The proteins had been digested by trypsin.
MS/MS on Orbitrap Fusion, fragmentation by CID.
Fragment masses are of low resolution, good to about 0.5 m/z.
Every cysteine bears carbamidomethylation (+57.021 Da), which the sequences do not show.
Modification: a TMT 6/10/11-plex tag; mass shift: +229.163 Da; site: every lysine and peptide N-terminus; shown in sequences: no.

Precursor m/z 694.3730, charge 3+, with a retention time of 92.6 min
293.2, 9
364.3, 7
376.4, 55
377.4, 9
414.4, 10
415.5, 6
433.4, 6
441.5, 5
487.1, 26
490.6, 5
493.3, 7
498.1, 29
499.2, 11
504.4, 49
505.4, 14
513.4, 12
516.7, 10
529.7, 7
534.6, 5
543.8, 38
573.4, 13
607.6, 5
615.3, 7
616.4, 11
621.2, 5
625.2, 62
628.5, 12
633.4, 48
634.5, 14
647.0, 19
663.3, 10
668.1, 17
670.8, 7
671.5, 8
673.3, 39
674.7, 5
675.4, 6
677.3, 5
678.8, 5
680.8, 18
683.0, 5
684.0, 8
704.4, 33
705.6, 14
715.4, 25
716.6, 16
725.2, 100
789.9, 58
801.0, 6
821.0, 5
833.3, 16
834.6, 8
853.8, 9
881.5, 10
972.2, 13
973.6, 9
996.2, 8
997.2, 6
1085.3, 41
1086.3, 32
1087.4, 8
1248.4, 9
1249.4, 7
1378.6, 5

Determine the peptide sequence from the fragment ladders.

Taking the precursor at m/z 694.3730 with its charge of 3+, we get a neutral mass of 2080.097 Da.

Beginning at water plus a proton (19.018), read the y ions from the C-terminus:
y1 376.4: +357.4 = K(+229.16)
y2 504.4: +128.0 = Q
y3 633.4: +129.0 = E
y4 704.4: +71.0 = A
y5 833.3: +128.9 = E
Gap from the last y ion to MH+: 1247.8 = a stretch of undetermined residues

Reading from the N-terminal end, the b series starts at a proton (1.007):
b2 414.4: +413.4 = a gap that could be A + L/I, or P + S, after taking off the terminal +229.16
b3 513.4: +99.0 = V
b4 628.5: +115.1 = D
b5 715.4: +86.9 = S
b7 972.2: +256.8 = a gap that could be A + W, or C(+57.02) + P, or E + Q, or R + T
b8 1085.3: +113.1 = L/I
b9 1248.4: +163.1 = Y

Partial sequence: [413.4 Da]VDS[256.8 Da]LYEAEQK. Read L as L or I.

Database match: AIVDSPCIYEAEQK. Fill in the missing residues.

[TMT6plex]-AI accounts for the 413.4 gap (calc. 413.284).
PC[Carbamidomethyl] accounts for the 256.8 gap (calc. 257.083).
Whole peptide: calculated 2080.092 Da, measured 2080.097.

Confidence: 99%
Ion assignments:
m/z 376.4: y1
m/z 377.4: y1 iso1
m/z 414.4: b2
m/z 487.1: b7^2
m/z 504.4: y2
m/z 505.4: y2 iso1
m/z 513.4: b3
m/z 615.3: y3-18
m/z 625.2: b9^2
m/z 628.5: b4
m/z 633.4: y3
m/z 634.5: y3 iso1
m/z 684.0: y9^2
m/z 704.4: y4
m/z 715.4: b5
m/z 725.2: b11^2
m/z 833.3: y5
m/z 834.6: y12^2
m/z 853.8: b13^2
m/z 972.2: b7
m/z 1085.3: b8
m/z 1086.3: b8 iso1
m/z 1248.4: b9
m/z 1249.4: b9 iso1